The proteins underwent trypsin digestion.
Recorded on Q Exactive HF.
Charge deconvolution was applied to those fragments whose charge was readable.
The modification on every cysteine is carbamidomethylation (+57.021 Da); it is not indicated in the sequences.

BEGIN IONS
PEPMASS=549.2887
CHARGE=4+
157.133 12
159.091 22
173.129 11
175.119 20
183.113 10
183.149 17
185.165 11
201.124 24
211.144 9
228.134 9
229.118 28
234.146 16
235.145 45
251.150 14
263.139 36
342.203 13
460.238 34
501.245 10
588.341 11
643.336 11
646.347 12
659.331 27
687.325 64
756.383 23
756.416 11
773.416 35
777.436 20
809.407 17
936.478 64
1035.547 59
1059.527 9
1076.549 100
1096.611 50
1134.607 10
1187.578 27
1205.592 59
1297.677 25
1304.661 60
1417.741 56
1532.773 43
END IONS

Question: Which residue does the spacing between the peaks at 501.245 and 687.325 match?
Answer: The distance between the peaks is 186.080, which fits the residue mass of tryptophan (W), 186.079.

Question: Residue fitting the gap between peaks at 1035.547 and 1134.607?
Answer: The gap equals 99.060 and corresponds to valine (V), which has a residue mass of 99.068.

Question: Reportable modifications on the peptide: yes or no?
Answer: No.

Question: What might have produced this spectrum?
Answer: IHSYWPIYVVYGQKPESK
Confidence: almost certain, 99%

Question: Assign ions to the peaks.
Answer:
mz,ion
159.09,imm. W
234.15,y2
251.15,b2
460.24,y4
501.25,b4
588.34,y5
659.33,a5
687.33,b5
756.38,y7-NH3
773.42,y7
936.48,y8
1035.55,y9
1134.61,y10
1297.68,y11

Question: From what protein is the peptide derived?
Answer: S-adenosyl-L-methionine-dependent methyltransferase (BJF96_g5426, A0AA45AM15), residues 321 to 338 (other genes whose proteins hold it: 1).

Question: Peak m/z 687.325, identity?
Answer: Identity of m/z 687.325: b5 - the first 5 residues (IHSYW), charge 1+.